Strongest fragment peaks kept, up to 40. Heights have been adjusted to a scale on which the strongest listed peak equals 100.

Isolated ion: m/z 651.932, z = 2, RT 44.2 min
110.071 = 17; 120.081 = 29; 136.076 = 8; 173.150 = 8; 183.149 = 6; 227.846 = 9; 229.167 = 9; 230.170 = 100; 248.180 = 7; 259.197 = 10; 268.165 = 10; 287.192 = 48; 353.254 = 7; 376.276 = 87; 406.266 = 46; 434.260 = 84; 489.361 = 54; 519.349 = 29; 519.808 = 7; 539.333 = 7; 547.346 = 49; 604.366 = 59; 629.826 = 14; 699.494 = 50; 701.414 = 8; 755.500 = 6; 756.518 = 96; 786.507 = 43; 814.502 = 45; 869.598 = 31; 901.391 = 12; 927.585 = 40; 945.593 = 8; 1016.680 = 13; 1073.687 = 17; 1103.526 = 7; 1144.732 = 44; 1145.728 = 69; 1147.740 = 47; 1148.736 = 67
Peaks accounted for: intact tag at 230.170, y5 at 756.518, y1 at 376.276, b2 at 434.260, b4 at 604.366, y2 at 489.361, y4 at 699.494, b3 at 547.346, b1 at 287.192, a2 at 406.266, b6 at 814.502, a6 at 786.507, b7 at 927.585, y6 at 869.598, a3 at 519.349, Imm-F at 120.081, y7 at 1016.680, int. LGP at 268.165, a1 at 259.197, b5 at 701.414
Sequence: (+229.16)-GFLGPIIK(+229.16) 0.99
PTMs: a TMT 6/10/11-plex tag on the N-terminus and a TMT 6/10/11-plex tag on K8
Elemental formula: C58[13C]8H109N11[15N]2O13
Explained intensity: 71%
From protein: Ceruloplasmin (CP, P00450)
Location: 91-98
Neutral mass: 1301.849 Da
Specificity: one end was not made by the enzyme
Order taken from the database: none

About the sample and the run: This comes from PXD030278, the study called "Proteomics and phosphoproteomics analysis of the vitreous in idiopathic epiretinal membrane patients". The sample was sourced from Homo sapiens. Vitreous lysed with protease and phosphatase inhibitors, acetone-precipitated, trypsin-digested, TMT-labelled, high-pH RP fractionated into 9 fractions, IMAC phosphopeptide enrichment; nanoLC-MS/MS on Orbitrap Exploris 480 with FAIMS, DDA HCD. Recorded for this sample: material: vitreous humor. Protein cleavage by trypsin. Setup: Orbitrap Exploris 480, HCD.